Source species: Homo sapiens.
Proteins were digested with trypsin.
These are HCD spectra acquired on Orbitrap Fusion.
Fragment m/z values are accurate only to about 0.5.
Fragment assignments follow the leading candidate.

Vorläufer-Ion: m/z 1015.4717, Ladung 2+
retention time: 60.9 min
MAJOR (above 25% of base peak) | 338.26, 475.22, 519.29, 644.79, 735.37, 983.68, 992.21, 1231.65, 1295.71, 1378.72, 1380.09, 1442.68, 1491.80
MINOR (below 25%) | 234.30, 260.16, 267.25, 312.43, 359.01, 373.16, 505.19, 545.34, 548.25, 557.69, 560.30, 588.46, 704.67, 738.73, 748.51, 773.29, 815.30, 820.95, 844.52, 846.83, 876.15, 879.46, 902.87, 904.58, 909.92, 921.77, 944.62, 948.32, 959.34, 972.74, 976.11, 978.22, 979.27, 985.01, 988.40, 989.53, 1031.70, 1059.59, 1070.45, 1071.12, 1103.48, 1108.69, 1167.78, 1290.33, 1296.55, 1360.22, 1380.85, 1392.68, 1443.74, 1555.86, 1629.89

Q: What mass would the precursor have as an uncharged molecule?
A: The m/z less the proton mass (1.00728), all multiplied by 2, is 2028.929 Da.

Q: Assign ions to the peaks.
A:
- 338.26: b3
- 475.22: b4
- 519.29: y4
- 560.30: a5
- 588.46: b5
- 735.37: b6
- 748.51: y6
- 846.83: y14^2+
- 879.46: y7
- 1295.71: y11
- 1296.55: y11 iso1
- 1378.72: b12-H2O
- 1442.68: y12
- 1443.74: y12 iso1
- 1555.86: y13

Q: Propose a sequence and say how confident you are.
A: AHEHIFGM[Oxidation]VLMNDWSAR
Match confidence: very strong

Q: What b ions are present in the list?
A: b3, b4, b5 and b6.

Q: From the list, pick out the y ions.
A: y4, y6, y7, y11, y12, y13 and y14.

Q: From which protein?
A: Fumarylacetoacetase (FAH, P16930), residues 221 to 237.